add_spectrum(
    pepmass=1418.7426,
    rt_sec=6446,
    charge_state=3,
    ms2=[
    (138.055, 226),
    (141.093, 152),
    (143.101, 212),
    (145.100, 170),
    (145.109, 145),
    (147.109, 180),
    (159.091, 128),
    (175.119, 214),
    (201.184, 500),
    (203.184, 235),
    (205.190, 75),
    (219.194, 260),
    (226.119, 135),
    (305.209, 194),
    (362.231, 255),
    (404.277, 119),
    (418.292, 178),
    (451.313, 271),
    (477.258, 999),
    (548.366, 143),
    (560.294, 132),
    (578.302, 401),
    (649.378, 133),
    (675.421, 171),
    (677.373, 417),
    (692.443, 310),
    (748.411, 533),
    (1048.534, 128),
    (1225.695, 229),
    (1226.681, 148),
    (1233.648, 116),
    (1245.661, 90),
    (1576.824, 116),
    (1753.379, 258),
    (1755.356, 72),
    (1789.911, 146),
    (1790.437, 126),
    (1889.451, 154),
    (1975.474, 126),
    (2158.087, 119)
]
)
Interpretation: (+304.21)-GDTVAPGAEGLLNLRPDDFVFYVGGYPSTFTPPPLLR via the M+1 peak
Match confidence: moderate
Observed mass: 4253.206 Da (M+1 peak)
Annotation: 175.119 y(1)+ | 226.119 internal APG | 305.209 whole tag | 362.231 b(1)+ | 477.258 b(2)+ | 560.294 b(3)-H2O+ | 578.302 b(3)+ | 649.378 a(4)+ | 675.421 y(6)-NH3+ | 677.373 b(4)+ | 692.443 y(6)+ | 748.411 b(5)+ | 1048.534 b(18)++ | 1225.695 y(11)+ | 1753.379 y(32)++ | 2158.087 y(19)+

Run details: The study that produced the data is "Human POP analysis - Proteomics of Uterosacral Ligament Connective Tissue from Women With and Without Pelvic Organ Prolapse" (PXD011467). The sample material stems from Homo sapiens. Sample details: material: uterosacral ligament connective tissue. Proteolytic enzyme: trypsin. The measurements were made on Q Exactive.